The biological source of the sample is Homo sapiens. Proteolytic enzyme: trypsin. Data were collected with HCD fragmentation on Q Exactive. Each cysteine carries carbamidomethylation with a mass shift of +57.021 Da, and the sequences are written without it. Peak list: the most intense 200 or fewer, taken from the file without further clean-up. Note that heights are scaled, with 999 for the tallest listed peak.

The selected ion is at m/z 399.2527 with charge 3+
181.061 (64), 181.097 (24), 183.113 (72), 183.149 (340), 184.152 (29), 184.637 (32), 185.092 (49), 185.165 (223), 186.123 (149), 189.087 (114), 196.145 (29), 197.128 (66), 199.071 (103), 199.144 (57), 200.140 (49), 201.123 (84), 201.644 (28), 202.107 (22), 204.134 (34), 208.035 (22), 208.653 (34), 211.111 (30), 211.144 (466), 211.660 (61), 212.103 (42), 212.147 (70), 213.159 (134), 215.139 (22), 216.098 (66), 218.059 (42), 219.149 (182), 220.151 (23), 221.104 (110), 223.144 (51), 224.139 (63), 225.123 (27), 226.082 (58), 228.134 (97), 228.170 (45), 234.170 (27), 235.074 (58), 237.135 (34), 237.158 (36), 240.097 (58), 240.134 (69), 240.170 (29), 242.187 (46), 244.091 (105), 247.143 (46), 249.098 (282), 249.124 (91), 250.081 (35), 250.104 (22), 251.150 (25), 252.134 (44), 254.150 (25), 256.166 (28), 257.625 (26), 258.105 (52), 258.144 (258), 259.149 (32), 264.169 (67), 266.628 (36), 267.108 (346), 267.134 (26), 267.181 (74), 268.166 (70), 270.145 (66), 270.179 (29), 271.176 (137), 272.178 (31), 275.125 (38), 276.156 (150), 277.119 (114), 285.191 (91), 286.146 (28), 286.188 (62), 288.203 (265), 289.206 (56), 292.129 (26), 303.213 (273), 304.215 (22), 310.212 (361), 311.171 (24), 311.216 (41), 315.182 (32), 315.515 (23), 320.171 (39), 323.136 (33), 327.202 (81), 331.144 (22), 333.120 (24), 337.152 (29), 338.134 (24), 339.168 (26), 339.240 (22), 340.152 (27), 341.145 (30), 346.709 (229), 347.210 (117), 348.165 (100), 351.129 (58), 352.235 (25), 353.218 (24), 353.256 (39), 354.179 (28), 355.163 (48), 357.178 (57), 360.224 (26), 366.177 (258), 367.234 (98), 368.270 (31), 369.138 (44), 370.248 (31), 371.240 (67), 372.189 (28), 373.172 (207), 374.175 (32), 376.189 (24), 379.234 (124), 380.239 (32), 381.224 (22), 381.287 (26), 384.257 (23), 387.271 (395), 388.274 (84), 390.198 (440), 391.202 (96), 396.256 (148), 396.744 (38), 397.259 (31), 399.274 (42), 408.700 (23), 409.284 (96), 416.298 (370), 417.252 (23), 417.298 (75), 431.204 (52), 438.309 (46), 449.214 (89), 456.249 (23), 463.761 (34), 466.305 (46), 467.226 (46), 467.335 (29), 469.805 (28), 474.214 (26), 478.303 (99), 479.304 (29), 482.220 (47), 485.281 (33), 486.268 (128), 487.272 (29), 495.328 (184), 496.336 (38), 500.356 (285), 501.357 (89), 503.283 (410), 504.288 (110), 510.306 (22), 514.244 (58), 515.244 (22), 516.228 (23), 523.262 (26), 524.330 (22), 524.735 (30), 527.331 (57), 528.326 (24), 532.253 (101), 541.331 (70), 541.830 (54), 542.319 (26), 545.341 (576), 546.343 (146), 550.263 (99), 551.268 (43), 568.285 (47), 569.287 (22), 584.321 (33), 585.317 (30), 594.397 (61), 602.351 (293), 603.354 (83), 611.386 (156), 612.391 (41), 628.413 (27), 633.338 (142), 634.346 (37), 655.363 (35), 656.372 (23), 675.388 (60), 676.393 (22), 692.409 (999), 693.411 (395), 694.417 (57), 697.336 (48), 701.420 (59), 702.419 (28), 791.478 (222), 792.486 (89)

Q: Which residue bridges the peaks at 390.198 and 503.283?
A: The residue mass of leucine or isoleucine (L/I) is 113.084, which matches the gap of 113.085.

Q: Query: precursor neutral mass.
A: The expression (m/z − 1.00728) × 3 evaluates to 1194.736 Da.

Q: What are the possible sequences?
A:
* GKPLVVVINEK, secure, 99%

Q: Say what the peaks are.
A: 276.156 y2; 390.198 y3; 503.283 y4; 602.351 y5; 701.420 y6; 186.123 b2; 396.256 b4; 495.328 b5; 594.397 b6; 258.144 y2-H2O; 372.189 y3-H2O; 373.172 y3-NH3; 379.234 b4-NH3; 478.303 b5-NH3; 467.335 a5; 259.149 y2-H2O iso1; 374.175 y3-NH3 iso1; 380.239 b4-NH3 iso1; 391.202 y3 iso1; 397.259 b4 iso1; 479.304 b5-NH3 iso1; 496.336 b5 iso1; 504.288 y4 iso1; 603.354 y5 iso1; 702.419 y6 iso1

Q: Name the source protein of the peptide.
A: UDP-N-acetylglucosamine transferase subunit ALG13 (ALG13, Q9NP73), residues 93 to 103.

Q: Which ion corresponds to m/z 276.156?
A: You are looking at y2 at m/z 276.156, which corresponds to the last 2 residues (EK), charge 1+.